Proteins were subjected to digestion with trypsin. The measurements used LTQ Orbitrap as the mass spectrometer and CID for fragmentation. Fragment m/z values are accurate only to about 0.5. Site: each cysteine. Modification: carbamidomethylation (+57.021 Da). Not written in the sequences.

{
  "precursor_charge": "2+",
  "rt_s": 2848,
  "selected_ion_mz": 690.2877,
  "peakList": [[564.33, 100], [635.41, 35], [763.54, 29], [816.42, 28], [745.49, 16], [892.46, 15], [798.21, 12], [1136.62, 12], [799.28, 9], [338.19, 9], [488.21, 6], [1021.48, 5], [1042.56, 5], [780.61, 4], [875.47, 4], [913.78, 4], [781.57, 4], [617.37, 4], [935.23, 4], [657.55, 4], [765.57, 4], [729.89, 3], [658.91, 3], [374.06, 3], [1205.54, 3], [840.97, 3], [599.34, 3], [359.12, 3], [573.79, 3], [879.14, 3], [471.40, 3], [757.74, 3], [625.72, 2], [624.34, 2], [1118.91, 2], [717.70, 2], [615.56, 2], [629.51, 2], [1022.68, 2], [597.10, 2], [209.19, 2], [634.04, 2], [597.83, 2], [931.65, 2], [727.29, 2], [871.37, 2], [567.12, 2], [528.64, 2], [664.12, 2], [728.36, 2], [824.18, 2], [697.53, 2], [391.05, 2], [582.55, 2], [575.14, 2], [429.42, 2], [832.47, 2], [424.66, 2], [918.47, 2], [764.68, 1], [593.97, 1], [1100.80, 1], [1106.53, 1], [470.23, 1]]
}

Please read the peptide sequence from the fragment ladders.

The precursor m/z of 690.2877 at charge 2+ translates to a neutral mass of 1378.561 Da.

y series, reading in from the C-terminus, initial value water plus a proton (19.018):
y2 338.19: +319.17 = a gap, perhaps R + Y
y4 564.33: +226.14 = a gap, perhaps E + P, or L/I + L/I
y5 635.41: +71.08 = A
y6 763.54: +128.13 = K/Q
y7 892.46: +128.92 = E
y8 1021.48: +129.02 = E
y9 1136.62: +115.14 = D
From the last y ion to the intact peptide (MH+): 242.95 = a gap, perhaps D + K/Q, or E + N, or G + W, or R + S

b ions in order from the N-terminus, measured from a proton (1.007):
b ion 359.12: +358.11 = unidentified residues
b ion 488.21: +129.09 = E
b ion 816.42: +328.21 = unidentified residues
b ion 1042.56: +226.14 = a gap, perhaps E + P, or L/I + L/I
b ion 1205.54: +162.98 = Y
Last b ion to whole peptide (MH+, less water): 156.02 = R

So far the sequence reads [gap 242.95]DEE(K/Q)A[gap 226.14]YR, with masses in place of the unread parts.

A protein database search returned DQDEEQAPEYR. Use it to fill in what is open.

242.95 = DQ (calculated 243.086)
226.14 = PE (calculated 226.095)
The peptide's calculated mass is 1378.564 Da.

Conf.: near certain, 99%
Fragment assignments:
* 338.19 = y2
* 359.12 = b3
* 471.40 = b4-17
* 488.21 = b4
* 564.33 = y4
* 599.34 = b5-18
* 635.41 = y5
* 745.49 = b6 or y6-18
* 763.54 = y6
* 764.68 = y6 iso1
* 798.21 = b7-18
* 816.42 = b7
* 875.47 = y7-17
* 892.46 = y7
* 1021.48 = y8
* 1022.68 = y8 iso1
* 1042.56 = b9
* 1136.62 = y9
* 1205.54 = b10